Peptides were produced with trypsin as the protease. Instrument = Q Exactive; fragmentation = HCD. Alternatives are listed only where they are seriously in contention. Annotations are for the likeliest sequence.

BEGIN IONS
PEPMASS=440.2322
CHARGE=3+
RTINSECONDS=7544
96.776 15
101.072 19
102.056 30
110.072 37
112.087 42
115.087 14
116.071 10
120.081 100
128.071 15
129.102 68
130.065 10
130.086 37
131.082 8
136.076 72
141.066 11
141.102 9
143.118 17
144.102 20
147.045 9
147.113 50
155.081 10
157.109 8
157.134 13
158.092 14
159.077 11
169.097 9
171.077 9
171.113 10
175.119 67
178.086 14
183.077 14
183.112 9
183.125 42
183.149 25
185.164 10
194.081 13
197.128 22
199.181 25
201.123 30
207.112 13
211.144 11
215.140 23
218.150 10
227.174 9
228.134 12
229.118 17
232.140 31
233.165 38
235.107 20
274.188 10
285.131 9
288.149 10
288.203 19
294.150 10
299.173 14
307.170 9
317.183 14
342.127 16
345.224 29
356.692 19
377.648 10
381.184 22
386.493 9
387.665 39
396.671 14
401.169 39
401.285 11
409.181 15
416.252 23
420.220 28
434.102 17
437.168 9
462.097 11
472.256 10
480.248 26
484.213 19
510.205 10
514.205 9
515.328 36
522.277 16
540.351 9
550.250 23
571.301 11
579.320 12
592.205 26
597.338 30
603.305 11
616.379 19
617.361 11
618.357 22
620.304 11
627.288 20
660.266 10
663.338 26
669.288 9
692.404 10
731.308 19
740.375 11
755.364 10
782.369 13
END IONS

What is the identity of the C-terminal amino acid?
K = lysine.

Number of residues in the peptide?
11 residues.

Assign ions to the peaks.
147.113 y1+ | 294.150 y2+ | 381.184 y3+ | 480.248 y4+ | 579.320 y5+ | 692.404 y6+ | 472.256 y8++ | 603.305 y10++ | 229.118 b2+ | 627.288 b5+ | 740.375 b6+ | 420.220 b7++ | 129.102 y1-H2O+ | 130.086 y1-NH3+ | 317.183 y3-CH4SO+ | 416.252 y4-CH4SO+ | 571.301 y10-CH4SO++ | 201.123 a2+ | 514.205 internal DFHN | 110.072 H immonium | 120.081 F immonium

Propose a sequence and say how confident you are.
LDFHNIVVSM[Oxidation]K (0.99)

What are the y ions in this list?
y1, y2, y3, y4, y5, y6, y8 and y10.

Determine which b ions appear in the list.
b2, b5, b6 and b7.

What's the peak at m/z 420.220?
The annotation at m/z 420.220 is b7++, which stands for the first 7 residues (LDFHNIV), charge 2+.